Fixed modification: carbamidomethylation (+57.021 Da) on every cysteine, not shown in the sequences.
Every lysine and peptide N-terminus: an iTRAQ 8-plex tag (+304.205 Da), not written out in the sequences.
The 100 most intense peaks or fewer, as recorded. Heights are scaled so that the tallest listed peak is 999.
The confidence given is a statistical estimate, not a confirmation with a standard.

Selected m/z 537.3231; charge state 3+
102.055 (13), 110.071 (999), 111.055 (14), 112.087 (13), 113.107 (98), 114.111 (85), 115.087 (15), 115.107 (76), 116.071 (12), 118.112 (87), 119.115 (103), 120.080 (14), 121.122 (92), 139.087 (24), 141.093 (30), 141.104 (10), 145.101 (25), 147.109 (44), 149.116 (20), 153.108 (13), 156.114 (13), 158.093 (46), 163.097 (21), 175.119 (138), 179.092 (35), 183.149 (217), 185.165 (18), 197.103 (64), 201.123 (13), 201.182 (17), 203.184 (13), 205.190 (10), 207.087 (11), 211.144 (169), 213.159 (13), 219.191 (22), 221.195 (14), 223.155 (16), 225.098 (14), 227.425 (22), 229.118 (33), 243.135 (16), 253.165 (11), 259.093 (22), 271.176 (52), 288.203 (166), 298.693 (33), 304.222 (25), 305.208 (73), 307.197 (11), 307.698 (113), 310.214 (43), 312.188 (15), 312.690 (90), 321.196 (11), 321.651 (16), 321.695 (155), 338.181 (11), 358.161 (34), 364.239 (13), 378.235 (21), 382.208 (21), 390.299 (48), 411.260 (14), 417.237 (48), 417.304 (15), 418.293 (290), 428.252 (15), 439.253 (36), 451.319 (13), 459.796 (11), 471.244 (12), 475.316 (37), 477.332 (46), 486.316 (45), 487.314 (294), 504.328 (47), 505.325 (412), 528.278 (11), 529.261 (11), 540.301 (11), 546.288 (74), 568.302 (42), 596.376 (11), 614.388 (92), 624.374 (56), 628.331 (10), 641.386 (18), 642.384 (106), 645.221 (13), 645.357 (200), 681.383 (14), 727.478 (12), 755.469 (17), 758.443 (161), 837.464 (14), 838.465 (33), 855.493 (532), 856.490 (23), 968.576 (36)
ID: ISHLPLVEELR
ID confidence: 99%
Modified residues: only the fixed ones | Monoisotopic mass: 1608.9506 Da | Matched intensity: 83% | Backbone bonds with an ion: 9 of 10 | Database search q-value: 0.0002 | Precursor neutral mass: 1608.947 Da | Order taken from the database: none
Peaks accounted for: 175.119 is y1, 288.203 is y2, 546.288 is y4, 645.357 is y5, 758.443 is y6, 855.493 is y7, 428.252 is y7 2+, 968.576 is y8, 418.293 is b1, 505.325 is b2, 642.384 is b3, 321.695 is b3 2+, 755.469 is b4, 378.235 is b4 2+, 158.093 is y1-NH3, 271.176 is y2-NH3, 528.278 is y4-H2O, 529.261 is y4-NH3, 628.331 is y5-NH3, 838.465 is y7-NH3, 487.314 is b2-H2O, 624.374 is b3-H2O, 312.690 is b3-H2O 2+, 390.299 is a1, 477.332 is a2, 614.388 is a3, 727.478 is a4, 183.149 is internal LP-CO, 185.165 is internal LV-CO, 197.103 is internal SH-CO, 201.123 is internal VE-CO, 207.087 is internal SH-H2O, 211.144 is internal LP, 213.159 is internal LV, 225.098 is internal SH, 229.118 is internal VE, 243.135 is internal EL, 259.093 is internal EE, 310.214 is internal PLV, 338.181 is internal SHL, 358.161 is internal VEE, 439.253 is internal PLVE, 471.244 is internal LVEE, 681.383 is internal PLVEEL, 102.055 is immonium E, 110.071 is immonium H, 112.087 is immonium R-NH3, 113.107 is reporter, 114.111 is reporter, 115.107 is reporter, 118.112 is reporter, 119.115 is reporter, 121.122 is reporter, 856.490 is y7 M+1

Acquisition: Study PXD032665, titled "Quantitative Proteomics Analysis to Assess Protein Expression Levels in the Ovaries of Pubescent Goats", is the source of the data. The sample was obtained from Capra hircus. The sample: strain: Anhui white goat; material: ovary; itraq mix: prepubertal and pubertal ovaries. Digest: trypsin. Which instrument? Q Exactive HF.